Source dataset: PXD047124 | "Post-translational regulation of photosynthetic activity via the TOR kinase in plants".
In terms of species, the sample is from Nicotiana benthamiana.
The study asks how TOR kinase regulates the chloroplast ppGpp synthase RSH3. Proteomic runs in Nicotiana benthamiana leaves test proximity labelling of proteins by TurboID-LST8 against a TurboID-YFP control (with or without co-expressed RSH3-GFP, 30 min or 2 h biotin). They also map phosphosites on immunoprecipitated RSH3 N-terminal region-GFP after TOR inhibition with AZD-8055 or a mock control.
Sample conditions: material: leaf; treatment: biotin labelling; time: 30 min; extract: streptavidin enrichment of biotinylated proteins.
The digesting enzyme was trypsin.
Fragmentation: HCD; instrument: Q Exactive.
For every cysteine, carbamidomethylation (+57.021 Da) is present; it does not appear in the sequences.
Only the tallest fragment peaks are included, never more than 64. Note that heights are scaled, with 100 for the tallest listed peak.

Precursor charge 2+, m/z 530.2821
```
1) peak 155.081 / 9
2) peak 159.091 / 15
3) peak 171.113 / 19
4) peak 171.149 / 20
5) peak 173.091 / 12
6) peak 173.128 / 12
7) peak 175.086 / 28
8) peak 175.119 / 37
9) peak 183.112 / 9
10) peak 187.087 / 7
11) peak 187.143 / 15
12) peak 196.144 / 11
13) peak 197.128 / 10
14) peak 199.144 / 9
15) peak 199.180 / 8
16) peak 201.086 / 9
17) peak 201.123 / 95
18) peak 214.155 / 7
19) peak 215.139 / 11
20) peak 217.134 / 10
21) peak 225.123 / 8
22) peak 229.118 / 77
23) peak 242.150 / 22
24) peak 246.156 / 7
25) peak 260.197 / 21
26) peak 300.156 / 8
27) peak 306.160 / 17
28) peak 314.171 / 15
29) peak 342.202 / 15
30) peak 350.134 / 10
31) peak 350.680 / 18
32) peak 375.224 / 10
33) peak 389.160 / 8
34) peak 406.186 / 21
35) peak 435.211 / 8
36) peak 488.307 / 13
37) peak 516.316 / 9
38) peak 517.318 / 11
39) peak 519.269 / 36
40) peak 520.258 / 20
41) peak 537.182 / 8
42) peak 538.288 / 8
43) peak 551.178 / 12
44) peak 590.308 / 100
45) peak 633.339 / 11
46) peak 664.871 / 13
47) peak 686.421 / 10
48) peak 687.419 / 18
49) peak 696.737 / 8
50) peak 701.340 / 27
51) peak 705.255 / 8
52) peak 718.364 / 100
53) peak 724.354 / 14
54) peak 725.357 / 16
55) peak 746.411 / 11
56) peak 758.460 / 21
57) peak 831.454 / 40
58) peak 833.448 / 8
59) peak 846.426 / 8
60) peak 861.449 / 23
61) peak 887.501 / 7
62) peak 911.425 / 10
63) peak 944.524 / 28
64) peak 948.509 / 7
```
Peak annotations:
y1: 175.119
a2: 201.123
int. LQ-CO: 214.155
b2: 229.118
int. LQ: 242.150
y2: 246.156
b3: 342.202
y3-NH3: 389.160
y3: 406.186
y4: 519.269
y5: 590.308
y6-NH3: 701.340
y6: 718.364
y7: 831.454
y8: 944.524
Peptide candidates:
* DLLQAICAR (99%)
Mods: only the fixed ones | Formula: C44H78N14O14S | Monoisotopic mass: 1058.5543 Da | Precursor mass error: -4.4 ppm | Share of listed intensity explained: 51% | Bond coverage: 8 of 8 | Precursor neutral mass: 1058.550 Da | Stretches of unproven order: none